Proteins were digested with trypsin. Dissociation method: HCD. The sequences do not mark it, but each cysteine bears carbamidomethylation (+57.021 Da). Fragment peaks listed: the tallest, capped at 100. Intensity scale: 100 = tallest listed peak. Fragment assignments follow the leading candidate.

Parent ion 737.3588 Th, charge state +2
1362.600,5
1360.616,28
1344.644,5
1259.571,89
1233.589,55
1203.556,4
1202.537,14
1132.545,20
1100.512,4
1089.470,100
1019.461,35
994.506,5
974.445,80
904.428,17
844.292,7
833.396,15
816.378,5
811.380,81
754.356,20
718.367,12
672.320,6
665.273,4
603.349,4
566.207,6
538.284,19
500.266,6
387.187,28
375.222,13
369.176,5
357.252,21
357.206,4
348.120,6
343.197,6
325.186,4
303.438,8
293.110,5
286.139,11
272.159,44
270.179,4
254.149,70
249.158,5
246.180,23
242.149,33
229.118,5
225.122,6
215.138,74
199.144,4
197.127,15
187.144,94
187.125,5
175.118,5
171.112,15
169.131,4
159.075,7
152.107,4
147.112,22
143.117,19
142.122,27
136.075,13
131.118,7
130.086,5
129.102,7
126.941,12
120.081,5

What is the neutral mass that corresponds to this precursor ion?
In daltons, 1472.703, from (m/z − 1.00728) × 2.

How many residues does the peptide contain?
Peptide length = 13 residues.

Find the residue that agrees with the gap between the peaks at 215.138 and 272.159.
The match is glycine (G): gap 57.021, residue mass 57.021.

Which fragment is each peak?
147.112 → y_1+ +K
246.180 → y_2+ +V
375.222 → y_3+ +E
538.284 → y_4+ +Y
754.356 → y_6+ +SE
811.380 → y_7+ +G
974.445 → y_8+ +Y
1089.470 → y_9+ +D
1259.571 → y_11+ +GL
1360.616 → y_12+ +T
215.138 → b_2+ +IT
272.159 → b_3+ +G
500.266 → b_5+ +LD
129.102 → y_1-H2O+
130.086 → y_1-NH3+
197.127 → b_2-H2O+
254.149 → b_3-H2O+
187.144 → a_2+
143.117 → int GL-CO
159.075 → int TG
171.112 → int GL
229.118 → int LD
286.139 → int GLD
293.110 → int EY
387.187 → int TGLD
136.075 → imm(Y)

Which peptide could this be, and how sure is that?
ITGLDYGSEYEVK 99%

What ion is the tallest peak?
m/z 1089.470 represents y_9+, namely the last 9 residues (DYGSEYEVK), charge 1+.